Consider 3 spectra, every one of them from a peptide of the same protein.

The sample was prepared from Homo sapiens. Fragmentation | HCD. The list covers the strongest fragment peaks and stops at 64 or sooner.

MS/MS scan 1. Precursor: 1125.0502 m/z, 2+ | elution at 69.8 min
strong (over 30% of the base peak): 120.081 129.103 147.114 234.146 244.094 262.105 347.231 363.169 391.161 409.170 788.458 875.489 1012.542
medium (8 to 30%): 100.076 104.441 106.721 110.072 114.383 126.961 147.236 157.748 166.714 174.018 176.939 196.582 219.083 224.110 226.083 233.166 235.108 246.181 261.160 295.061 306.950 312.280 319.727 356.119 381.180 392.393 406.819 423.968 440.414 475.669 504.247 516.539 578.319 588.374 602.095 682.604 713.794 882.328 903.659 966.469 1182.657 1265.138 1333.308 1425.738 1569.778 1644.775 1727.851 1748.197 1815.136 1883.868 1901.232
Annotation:
| m/z | ion |
|---|---|
| 147.114 | y1 |
| 234.146 | y2 |
| 347.231 | y3 |
| 588.374 | y5 |
| 788.458 | y7 |
| 875.489 | y8 |
| 1012.542 | y9 |
| 1182.657 | y11 |
| 1569.778 | y14 |
| 1727.851 | y16 |
| 262.105 | b3 |
| 409.170 | b4 |
| 129.103 | y1-H2O |
| 244.094 | b3-H2O |
| 391.161 | b4-H2O |
| 504.247 | b5-H2O |
| 381.180 | a4 |
| 233.166 | internal-FL-CO |
| 235.108 | internal-SF |
| 261.160 | internal-FL |
| 110.072 | H immonium |
| 120.081 | F immonium |
Top candidate: SSSFLSAEEEGLHSAELQLSK
Est. probability: 0.99

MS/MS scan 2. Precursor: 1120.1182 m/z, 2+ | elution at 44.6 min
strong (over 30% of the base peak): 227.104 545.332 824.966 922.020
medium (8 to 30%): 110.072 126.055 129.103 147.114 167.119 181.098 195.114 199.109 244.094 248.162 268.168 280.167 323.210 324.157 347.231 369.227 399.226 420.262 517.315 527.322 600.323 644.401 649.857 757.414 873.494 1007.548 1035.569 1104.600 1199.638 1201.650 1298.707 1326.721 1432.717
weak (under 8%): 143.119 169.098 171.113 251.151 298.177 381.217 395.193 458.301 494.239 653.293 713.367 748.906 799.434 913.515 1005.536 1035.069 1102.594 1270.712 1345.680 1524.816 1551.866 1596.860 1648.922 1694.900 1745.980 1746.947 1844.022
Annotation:
| m/z | ion |
|---|---|
| 147.114 | y1 |
| 248.162 | y2 |
| 347.231 | y3 |
| 545.332 | y5 |
| 644.401 | y6 |
| 1326.721 | y12 |
| 1551.866 | y14 |
| 1648.922 | y15 |
| 824.966 | y15++ |
| 1745.980 | y16 |
| 873.494 | y16++ |
| 922.020 | y17++ |
| 1035.069 | y19++ |
| 171.113 | b2 |
| 268.168 | b3 |
| 913.515 | b9 |
| 1694.900 | b16 |
| 129.103 | y1-H2O |
| 527.322 | y5-H2O |
| 143.119 | a2 |
| 167.119 | internal-PP-CO |
| 181.098 | internal-PT-H2O |
| 195.114 | internal-PP |
| 199.109 | internal-PT |
| 227.104 | internal-PE |
| 280.167 | internal-VPT-H2O |
| 298.177 | internal-VPT |
| 323.210 | internal-PPK |
| 324.157 | internal-PEP |
| 399.226 | internal-PTVT |
| 420.262 | internal-PPPK |
| 517.315 | internal-PPPPK |
| 1035.569 | y19++ isotope |
Top candidate: AVPEPPPPKPVEEVEVPTVTK
Est. probability: 0.99

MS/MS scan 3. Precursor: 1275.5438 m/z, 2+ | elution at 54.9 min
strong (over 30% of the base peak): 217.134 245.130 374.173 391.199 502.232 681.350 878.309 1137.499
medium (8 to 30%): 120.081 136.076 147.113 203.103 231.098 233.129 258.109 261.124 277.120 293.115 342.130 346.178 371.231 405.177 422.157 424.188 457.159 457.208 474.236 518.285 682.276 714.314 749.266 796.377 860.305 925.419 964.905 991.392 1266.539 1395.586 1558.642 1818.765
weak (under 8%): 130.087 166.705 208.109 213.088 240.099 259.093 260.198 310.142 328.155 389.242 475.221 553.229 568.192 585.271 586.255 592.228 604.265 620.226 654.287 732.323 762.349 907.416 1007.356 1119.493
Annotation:
| m/z | ion |
|---|---|
| 147.113 | y1 |
| 260.198 | y2 |
| 389.242 | y3 |
| 518.285 | y4 |
| 681.350 | y5 |
| 796.377 | y6 |
| 925.419 | y7 |
| 1137.499 | y9 |
| 1266.539 | y10 |
| 1395.586 | y11 |
| 1558.642 | y12 |
| 1818.765 | y14 |
| 231.098 | b2 |
| 328.155 | b3 |
| 475.221 | b4 |
| 604.265 | b5 |
| 732.323 | b6 |
| 130.087 | y1-NH3 |
| 371.231 | y3-H2O |
| 907.416 | y7-H2O |
| 1119.493 | y9-H2O |
| 964.905 | y15-H2O++ |
| 213.088 | b2-H2O |
| 310.142 | b3-H2O |
| 457.208 | b4-H2O |
| 586.255 | b5-H2O |
| 714.314 | b6-H2O |
| 203.103 | a2 |
| 342.130 | internal-EPD |
| 374.173 | internal-EPF |
| 405.177 | internal-FEQ |
| 422.157 | internal-YEE |
| 424.188 | internal-PYY |
| 457.159 | internal-PDED |
| 502.232 | internal-PFEQ |
| 553.229 | internal-PYYE |
| 620.226 | internal-PDEDY |
| 682.276 | internal-PYYEE |
| 749.266 | internal-PDEDYE |
| 762.349 | internal-PFEQPY |
| 120.081 | F immonium |
| 136.076 | Y immonium |
Top candidate: TEPFEQPYYEEPDEDYEEIK
Est. probability: 0.99

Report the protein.
Titin (TTN, Q8WZ42).